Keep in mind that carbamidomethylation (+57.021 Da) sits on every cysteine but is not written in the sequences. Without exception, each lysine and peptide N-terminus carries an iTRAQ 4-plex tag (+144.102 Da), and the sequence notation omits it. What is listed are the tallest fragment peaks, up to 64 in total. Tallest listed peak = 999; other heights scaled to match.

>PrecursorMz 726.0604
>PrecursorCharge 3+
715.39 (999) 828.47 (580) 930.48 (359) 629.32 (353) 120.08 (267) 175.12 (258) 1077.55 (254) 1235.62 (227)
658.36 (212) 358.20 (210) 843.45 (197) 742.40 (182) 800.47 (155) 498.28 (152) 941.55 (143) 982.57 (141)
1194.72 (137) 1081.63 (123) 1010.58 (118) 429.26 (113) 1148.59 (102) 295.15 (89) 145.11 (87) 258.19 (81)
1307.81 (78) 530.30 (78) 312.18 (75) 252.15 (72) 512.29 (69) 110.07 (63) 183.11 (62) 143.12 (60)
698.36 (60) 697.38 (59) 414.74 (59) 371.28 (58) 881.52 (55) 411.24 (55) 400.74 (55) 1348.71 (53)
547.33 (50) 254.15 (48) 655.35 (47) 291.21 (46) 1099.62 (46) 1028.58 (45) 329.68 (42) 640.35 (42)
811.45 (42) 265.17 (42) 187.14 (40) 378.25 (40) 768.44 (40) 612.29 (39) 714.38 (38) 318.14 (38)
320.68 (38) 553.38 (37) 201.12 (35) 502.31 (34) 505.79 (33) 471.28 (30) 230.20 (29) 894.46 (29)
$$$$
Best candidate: LGNTQGIISAFSTIMSVHR (confident, 99%)
Modifications: only the fixed ones
Chemical formula: C92[13C]3H158N27[15N]O28S
Calculated monoisotopic mass: 2175.1592 Da
Matched intensity: 78%
Cleavages seen: 17 of 18
Source protein: ATP synthase peripheral stalk subunit OSCP, mitochondrial (Atp5po, Q9DB20)
Organism: Mus musculus
Order taken from the database: G2-N3
Fragment assignments: 175.12 -> y1 | 312.18 -> y2 | 411.24 -> y3 | 498.28 -> y4 | 629.32 -> y5 | 742.40 -> y6 | 843.45 -> y7 | 930.48 -> y8 | 1077.55 -> y9 | 1148.59 -> y10 | 1235.62 -> y11 | 1348.71 -> y12 | 258.19 -> b1 | 429.26 -> b3 | 530.30 -> b4 | 658.36 -> b5 | 715.39 -> b6 | 828.47 -> b7 | 941.55 -> b8 | 1028.58 -> b9 | 1099.62 -> b10 | 295.15 -> y2-NH3 | 612.29 -> y5-NH3 | 512.29 -> b4-H2O | 640.35 -> b5-H2O | 697.38 -> b6-H2O | 698.36 -> b6-NH3 | 811.45 -> b7-NH3 | 1010.58 -> b9-H2O | 230.20 -> a1 | 502.31 -> a4 | 800.47 -> a7 | 183.11 -> IS-H2O internal | 201.12 -> IS internal | 110.07 -> imm. H | 120.08 -> imm. F | 145.11 -> whole tag

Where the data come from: Sampled organism(s): Mus musculus. Peptides were generated by digestion with trypsin. These spectra were measured on Q Exactive.